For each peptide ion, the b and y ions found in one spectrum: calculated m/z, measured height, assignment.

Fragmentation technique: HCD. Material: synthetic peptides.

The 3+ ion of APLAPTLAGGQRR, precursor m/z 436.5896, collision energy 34
169.097 18 b2
175.119 8 y1
282.181 15 b3
322.683 2 y6²⁺
353.218 4 b4
379.225 4 y7²⁺
429.749 7 y8²⁺
478.275 100 y9²⁺
513.794 84 y10²⁺
570.336 61 y11²⁺
573.322 3 y5
618.862 8 y12²⁺
644.359 3 y6
757.443 1 y7
858.490 1 y8
955.543 1 y9

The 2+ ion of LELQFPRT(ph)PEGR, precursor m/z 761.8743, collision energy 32
175.119 11 y1
232.140 44 y2
243.134 22 b2
356.218 6 b3
446.705 8 y7²⁺
458.236 100 y4
484.277 6 b4
520.240 6 y8²⁺
640.811 20 y10²⁺
705.332 4 y11²⁺
884.499 5 b7
892.404 5 y7
1065.513 8 b8
1291.608 8 b10

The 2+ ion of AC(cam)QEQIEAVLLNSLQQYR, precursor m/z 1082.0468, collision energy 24
175.119 15 y1
232.075 8 b2
338.182 15 y2
360.134 10 b3
466.241 20 y3
489.176 21 b4
594.299 28 y4
617.235 20 b5
707.383 13 y5
730.319 38 b6
794.416 25 y6
859.361 18 b7
908.458 60 y7
930.399 25 b8
966.513 5 y16²⁺
1021.543 57 y8
1029.467 67 b9
1134.627 100 y9
1142.551 36 b10
1233.695 35 y10
1255.635 13 b11
1304.732 35 y11
1433.775 65 y12
1546.859 22 y13
1674.917 8 y14
1803.960 6 y15

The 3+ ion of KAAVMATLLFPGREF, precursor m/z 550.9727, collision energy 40
166.086 2 y1
251.146 3 b5²⁺
271.176 3 b3
303.156 32 y5²⁺
337.189 2 b7²⁺
370.245 6 b4
376.690 1 y6²⁺
451.230 2 y3
501.285 7 b5
508.251 16 y4
572.323 8 b6
605.304 100 y5
673.370 17 b7
752.373 24 y6
786.454 17 b8
865.457 9 y7
899.538 5 b9

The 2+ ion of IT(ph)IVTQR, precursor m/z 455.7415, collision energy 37
175.119 37 y1
295.105 5 b2
303.178 11 y2
404.225 63 y3
503.294 100 y4
616.378 69 y5

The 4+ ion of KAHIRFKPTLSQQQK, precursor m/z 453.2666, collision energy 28
147.113 20 y1
275.171 8 y2
309.664 12 y5²⁺
398.249 8 b10³⁺
403.230 16 y3
427.259 8 b11³⁺
441.277 16 b7²⁺
465.256 8 y8²⁺
469.945 20 b12³⁺
489.803 4 b8²⁺
491.956 4 y12³⁺
512.632 8 b13³⁺
531.289 24 y4
537.642 20 y13³⁺
540.327 12 b9²⁺
555.318 20 b14³⁺
561.321 92 y14³⁺
596.869 12 b10²⁺
618.321 100 y5
640.385 8 b11²⁺
704.415 12 b12²⁺
731.405 16 y6
753.452 8 b6
768.444 4 b13²⁺